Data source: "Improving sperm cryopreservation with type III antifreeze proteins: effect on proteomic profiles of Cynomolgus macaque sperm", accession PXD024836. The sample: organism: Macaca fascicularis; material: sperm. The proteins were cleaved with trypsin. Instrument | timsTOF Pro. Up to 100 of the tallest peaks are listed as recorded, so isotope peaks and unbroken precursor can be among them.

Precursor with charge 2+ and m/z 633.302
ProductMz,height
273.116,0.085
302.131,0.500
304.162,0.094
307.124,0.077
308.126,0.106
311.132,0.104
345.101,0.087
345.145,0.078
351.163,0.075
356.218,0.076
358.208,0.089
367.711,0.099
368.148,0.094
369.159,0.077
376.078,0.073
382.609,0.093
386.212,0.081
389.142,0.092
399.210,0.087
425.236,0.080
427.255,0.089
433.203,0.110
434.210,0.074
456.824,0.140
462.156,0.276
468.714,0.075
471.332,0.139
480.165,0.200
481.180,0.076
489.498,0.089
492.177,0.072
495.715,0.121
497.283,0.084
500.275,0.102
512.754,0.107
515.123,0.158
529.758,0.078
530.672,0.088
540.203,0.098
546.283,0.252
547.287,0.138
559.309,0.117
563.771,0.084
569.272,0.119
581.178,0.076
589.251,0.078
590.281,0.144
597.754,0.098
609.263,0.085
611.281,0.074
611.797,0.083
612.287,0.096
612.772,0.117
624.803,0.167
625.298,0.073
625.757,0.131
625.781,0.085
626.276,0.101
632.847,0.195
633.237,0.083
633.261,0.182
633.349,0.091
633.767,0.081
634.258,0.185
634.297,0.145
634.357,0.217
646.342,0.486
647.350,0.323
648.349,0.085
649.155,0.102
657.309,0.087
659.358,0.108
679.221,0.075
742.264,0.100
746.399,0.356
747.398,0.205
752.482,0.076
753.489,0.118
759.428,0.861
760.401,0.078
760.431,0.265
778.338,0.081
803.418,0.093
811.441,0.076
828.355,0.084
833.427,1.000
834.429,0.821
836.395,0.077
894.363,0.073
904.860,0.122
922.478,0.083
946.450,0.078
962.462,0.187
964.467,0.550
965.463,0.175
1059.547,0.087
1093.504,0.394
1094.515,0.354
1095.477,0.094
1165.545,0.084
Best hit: TAEMSSILEER - 0.99
Mods: none
Chemical formula: C51H88N14O21S
Peak labels:
304.162,y2+ +ER
433.203,y3+ +E
546.283,y4+ +L
659.358,y5+ +I
746.399,y6+ +S
833.427,y7+ +S
964.467,y8+ +M
1093.504,y9+ +E
302.131,b3+ +TAE
962.462,b9+
946.450,y8-H2O+
547.287,y4+ isotope
747.398,y6+ isotope
834.429,y7+ isotope
965.463,y8+ isotope
1094.515,y9+ isotope